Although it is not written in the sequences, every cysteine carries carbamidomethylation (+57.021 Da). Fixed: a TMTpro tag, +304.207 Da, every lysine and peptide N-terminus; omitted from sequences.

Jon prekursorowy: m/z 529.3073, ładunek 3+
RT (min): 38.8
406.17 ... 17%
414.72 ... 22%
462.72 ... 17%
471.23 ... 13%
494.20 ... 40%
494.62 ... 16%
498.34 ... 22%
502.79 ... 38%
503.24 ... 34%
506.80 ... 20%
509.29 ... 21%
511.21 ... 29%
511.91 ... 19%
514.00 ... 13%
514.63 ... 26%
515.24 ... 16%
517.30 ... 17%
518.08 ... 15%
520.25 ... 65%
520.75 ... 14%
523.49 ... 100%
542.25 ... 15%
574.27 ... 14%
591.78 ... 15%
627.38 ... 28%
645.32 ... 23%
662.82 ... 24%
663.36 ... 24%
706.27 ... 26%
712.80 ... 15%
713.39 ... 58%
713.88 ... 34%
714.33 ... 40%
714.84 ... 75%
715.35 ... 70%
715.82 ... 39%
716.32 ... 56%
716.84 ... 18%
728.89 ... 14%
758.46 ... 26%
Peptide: RTHELAAVAASR (confidence 0.99)
Theoretical neutral mass: 1584.9021 Da | Error: -1.3 ppm | Cleavages seen: 6 of 11 | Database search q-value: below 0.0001 | Source protein: Nicotinate phosphoribosyltransferase (KY5_3057, A0A291Q9B2)
Identified fragments:
ion	m/z
prec-18(3+)	523.49
y5	503.24
y8	758.46
b10(2+)	662.82
y7	645.32
b4(2+)	414.72
b6(2+)	506.80
b7(2+)	542.25
b8(2+)	591.78
y6	574.27

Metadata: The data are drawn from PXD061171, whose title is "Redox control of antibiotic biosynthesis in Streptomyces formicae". This one is from Streptomyces formicae. Recorded for this sample: material: whole-cell biomass; medium: SFM agar; time: 5 days growth. The sample was digested using trypsin. Mass spectrometer Orbitrap Eclipse, fragmentation CID. The fragment scans are low resolution (about ±0.5 m/z).